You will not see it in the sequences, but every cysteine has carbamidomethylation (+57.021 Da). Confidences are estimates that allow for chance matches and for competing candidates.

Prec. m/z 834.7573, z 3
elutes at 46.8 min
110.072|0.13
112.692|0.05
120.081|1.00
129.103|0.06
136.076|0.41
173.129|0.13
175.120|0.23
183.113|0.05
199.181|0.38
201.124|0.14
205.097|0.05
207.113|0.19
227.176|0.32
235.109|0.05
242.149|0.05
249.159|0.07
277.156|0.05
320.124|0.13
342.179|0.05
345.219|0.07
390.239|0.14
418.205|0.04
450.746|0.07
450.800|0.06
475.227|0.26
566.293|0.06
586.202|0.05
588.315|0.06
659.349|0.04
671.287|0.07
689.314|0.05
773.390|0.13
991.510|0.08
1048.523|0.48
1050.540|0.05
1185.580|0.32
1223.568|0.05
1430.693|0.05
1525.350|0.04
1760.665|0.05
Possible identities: {"LSFGDTLQVQNIHGAFNALGGADR isolated at M+1": "90%"}
Cleavages seen: 9 of 23
Source protein: Endoplasmic reticulum-Golgi intermediate compartment protein 1 (ERGIC1, Q969X5)
Residues: 153-176
Protein's organism: Homo sapiens
Residues the ladder does not order: L1-S2, F3-I12, G14-F16, G21-D23
What each peak is: 110.072 imm. H | 120.081 imm. F | 173.129 a2 | 175.120 y1 | 183.113 b2-H2O | 201.124 b2 | 205.097 internal FG | 207.113 internal SF-CO | 235.109 internal SF | 242.149 internal LQ | 320.124 internal FGD | 342.179 internal VQN | 418.205 y4 | 475.227 y5 | 588.315 y6 | 659.349 y7 | 773.390 y8 | 1048.523 y11 | 1185.580 y12

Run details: The sample was taken from Homo sapiens. Protease used: trypsin. The fragments were produced by HCD.